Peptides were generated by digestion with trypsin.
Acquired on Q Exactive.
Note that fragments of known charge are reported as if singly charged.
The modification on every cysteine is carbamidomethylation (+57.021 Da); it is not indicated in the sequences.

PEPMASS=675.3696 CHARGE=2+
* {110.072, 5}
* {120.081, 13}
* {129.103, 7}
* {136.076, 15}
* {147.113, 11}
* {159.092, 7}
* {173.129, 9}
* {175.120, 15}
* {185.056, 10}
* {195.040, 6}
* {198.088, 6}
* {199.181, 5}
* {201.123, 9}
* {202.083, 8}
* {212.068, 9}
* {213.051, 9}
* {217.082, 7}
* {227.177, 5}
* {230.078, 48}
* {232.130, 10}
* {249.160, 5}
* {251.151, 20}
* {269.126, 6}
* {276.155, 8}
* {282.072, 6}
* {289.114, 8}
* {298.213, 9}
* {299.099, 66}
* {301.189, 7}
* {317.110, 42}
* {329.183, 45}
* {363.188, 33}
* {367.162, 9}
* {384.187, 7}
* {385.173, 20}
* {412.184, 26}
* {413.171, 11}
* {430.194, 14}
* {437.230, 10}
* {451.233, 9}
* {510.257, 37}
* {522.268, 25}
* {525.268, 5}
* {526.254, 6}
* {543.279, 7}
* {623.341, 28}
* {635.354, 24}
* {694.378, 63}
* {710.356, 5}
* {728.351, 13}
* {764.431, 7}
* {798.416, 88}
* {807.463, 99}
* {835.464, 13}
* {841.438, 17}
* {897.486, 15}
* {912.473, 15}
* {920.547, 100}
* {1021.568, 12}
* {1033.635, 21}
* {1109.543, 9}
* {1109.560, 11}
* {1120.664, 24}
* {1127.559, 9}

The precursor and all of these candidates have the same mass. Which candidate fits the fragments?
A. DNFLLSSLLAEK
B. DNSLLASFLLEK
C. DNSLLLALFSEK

C
For the b and y ions, the match counts are 4 for A, 10 for B and 14 for C.

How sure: 0.99
Fragment ions:
147.113  y1
276.155  y2
363.188  y3
510.257  y4
623.341  y5
694.378  y6
807.463  y7
920.547  y8
1033.635  y9
1120.664  y10
230.078  b2
317.110  b3
430.194  b4
543.279  b5
129.103  y1-H2O
212.068  b2-H2O
213.051  b2-NH3
299.099  b3-H2O
412.184  b4-H2O
413.171  b4-NH3
525.268  b5-H2O
526.254  b5-NH3
202.083  a2
289.114  a3
173.129  internal-SL-CO
199.181  internal-LL-CO
201.123  internal-SL
217.082  internal-SE
227.177  internal-LL
298.213  internal-LLA
120.081  immonium F